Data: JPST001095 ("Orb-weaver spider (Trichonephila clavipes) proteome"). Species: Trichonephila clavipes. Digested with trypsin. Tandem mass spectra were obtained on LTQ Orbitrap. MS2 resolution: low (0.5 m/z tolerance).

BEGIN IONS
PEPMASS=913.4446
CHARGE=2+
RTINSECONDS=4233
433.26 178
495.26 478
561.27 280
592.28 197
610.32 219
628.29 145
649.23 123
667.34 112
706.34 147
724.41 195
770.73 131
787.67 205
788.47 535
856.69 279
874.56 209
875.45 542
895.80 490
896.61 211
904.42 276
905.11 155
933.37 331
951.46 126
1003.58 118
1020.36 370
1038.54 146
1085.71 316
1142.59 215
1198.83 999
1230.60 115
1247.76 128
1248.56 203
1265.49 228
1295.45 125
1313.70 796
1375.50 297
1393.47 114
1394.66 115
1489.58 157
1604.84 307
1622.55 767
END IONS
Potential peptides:
  GGGGGGGLNGGPLSGGLGAGGN[Deamidated]GK, high
Modified residues: deamidation on N22
Molecular formula: C73H120N26O29
Explained intensity: 43%
Cleavages seen: 8 of 23
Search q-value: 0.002
Measured neutral mass: 1824.875 Da
Order not fixed by the main ion series: G3-L8, N9-G10, P12-L13, G15-L17, G18-A19, G20-K24
Labelled peaks: 433.26 [y5+]; 561.27 [y7+]; 610.32 [b9-NH3+]; 667.34 [b10-NH3+]; 724.41 [b11-NH3+]; 788.47 [y10+]; 856.69 [y22++]; 875.45 [y11+]; 904.42 [parent-H2O++]; 951.46 [b13+]; 1038.54 [b14+]; 1085.71 [y13+]; 1142.59 [y14+]; 1248.56 [b17-NH3+]; 1313.70 [y16+]; 1604.84 [b22-H2O+]